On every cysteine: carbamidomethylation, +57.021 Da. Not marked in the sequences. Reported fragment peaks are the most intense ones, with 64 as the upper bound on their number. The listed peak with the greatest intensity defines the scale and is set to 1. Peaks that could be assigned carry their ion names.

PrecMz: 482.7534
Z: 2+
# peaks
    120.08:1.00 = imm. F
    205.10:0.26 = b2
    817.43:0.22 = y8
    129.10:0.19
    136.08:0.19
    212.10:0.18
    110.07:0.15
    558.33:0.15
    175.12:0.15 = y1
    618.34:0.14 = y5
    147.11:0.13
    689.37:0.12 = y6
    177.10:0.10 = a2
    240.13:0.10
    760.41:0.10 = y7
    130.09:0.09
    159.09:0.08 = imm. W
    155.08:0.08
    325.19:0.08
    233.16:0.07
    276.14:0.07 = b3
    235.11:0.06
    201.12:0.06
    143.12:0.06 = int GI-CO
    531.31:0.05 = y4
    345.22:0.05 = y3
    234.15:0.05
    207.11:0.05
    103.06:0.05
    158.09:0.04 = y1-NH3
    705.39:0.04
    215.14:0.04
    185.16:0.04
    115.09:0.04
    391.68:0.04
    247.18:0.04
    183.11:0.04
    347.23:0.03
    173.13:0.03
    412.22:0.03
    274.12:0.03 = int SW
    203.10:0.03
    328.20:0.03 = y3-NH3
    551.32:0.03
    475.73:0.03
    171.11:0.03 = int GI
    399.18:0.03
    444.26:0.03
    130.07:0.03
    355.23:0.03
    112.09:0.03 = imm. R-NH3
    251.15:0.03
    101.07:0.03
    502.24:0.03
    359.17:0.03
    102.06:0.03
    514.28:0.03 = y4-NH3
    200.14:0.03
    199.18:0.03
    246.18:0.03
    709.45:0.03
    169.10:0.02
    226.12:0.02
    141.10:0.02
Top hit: FGAASWGIR
Match probability: 0.99
Lower-ranked matches: -
Modifications: none
Chemical formula: C45H65N13O11
Share of listed intensity explained: 50%
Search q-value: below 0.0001
Species: Neurospora crassa
Observed mass: 963.492 Da
Order not fixed by the main ion series: G7-I8

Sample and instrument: Sample origin: Neurospora crassa. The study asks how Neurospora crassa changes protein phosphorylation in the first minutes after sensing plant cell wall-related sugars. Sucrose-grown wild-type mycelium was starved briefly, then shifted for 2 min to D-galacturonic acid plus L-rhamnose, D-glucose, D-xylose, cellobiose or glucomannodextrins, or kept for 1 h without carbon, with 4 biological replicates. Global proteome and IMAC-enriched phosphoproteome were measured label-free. Recorded for this sample: strain: FGSC 2489; genotype: wild type; medium: Vogel's salts, pre-grown on 2% sucrose; treatment: D-galacturonic acid + L-rhamnose; dose: 1 mM each; time: 2 minute. Proteins were proteolysed with trypsin. The experiment used Q Exactive as its mass spectrometer.